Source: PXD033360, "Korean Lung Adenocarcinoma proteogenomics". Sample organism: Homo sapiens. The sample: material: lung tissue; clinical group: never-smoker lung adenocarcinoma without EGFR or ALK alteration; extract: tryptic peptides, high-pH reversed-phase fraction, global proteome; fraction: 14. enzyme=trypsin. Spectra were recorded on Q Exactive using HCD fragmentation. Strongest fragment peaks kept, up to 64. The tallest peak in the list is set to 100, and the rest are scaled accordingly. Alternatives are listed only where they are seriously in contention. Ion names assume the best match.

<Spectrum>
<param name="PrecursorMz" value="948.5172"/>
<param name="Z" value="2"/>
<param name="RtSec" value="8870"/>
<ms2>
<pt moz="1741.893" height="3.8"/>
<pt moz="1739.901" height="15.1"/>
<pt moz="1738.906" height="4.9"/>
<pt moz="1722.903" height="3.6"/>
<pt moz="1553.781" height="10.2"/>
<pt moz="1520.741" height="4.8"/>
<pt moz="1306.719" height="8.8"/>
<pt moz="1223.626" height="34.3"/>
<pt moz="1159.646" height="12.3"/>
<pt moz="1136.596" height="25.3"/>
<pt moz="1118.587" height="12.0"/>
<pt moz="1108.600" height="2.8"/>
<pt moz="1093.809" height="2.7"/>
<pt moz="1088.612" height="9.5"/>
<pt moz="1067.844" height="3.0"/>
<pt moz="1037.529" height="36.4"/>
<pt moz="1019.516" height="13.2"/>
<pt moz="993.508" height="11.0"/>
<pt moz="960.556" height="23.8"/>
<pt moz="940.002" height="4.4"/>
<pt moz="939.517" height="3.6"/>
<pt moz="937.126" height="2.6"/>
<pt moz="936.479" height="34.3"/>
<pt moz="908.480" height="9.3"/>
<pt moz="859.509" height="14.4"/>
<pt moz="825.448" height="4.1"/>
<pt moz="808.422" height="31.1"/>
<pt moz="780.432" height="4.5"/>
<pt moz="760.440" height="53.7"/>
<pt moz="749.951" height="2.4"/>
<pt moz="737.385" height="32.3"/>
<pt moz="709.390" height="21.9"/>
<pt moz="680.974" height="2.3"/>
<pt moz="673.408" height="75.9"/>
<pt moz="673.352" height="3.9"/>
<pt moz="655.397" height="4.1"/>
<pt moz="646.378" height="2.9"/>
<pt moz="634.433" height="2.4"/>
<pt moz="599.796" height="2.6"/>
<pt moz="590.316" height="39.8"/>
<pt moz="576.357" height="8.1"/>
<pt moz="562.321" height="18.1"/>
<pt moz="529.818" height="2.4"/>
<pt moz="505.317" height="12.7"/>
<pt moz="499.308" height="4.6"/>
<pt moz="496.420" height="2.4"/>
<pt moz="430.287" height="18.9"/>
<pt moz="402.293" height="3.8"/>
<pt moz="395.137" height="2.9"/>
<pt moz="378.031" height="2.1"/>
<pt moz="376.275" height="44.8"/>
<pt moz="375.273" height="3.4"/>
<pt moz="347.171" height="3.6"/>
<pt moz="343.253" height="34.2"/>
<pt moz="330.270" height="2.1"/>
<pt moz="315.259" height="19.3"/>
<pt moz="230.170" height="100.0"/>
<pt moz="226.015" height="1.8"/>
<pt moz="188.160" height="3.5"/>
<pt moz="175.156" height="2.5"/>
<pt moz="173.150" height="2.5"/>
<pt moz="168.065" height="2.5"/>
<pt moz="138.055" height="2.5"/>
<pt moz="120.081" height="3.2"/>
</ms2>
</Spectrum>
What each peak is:
376.275	y1 +K[TMT6plex]
505.317	y2 +E
576.357	y3 +A
673.408	y4 +P
760.440	y5 +S
859.509	y6 +V
960.556	y7 +T
1088.612	y8 +Q
1159.646	y9 +A
1306.719	y10 +F
1553.781	y12 +SC[Carbamidomethyl]
343.253	b1 +[TMT6plex]-L
430.287	b2 +S
590.316	b3 +C[Carbamidomethyl]
737.385	b4 +F
808.422	b5 +A
936.479	b6 +Q
1037.529	b7 +T
1136.596	b8 +V
1223.626	b9 +S
655.397	y4-18
1019.516	b7-18
1118.587	b8-18
315.259	a1
402.293	a2
562.321	a3
709.390	a4
780.432	a5
908.480	a6
1108.600	a8
939.517	p-18(2+)
940.002	p-17(2+)
347.171	int. FAQ
395.137	int. SC[Carbamidomethyl]F
120.081	immonium F
230.170	cleaved tag
Candidates, best first:
#1 [TMT6plex]-LSC[Carbamidomethyl]FAQTVSPAEK[TMT6plex]	0.99
PTMs: a TMT 6/10/11-plex tag on the N-terminus, carbamidomethylation on C3 and a TMT 6/10/11-plex tag on K13
Monoisotopic mass: 1895.0228 Da
Precursor mass error: -1.6 ppm
Matched intensity: 88%
Bond coverage: 12 of 12
Protein: Fascin (FSCN1, Q16658)
Residues: 119-131
Organism: Homo sapiens
Precursor neutral mass: 1895.020 Da
Order not shown by the fragments: none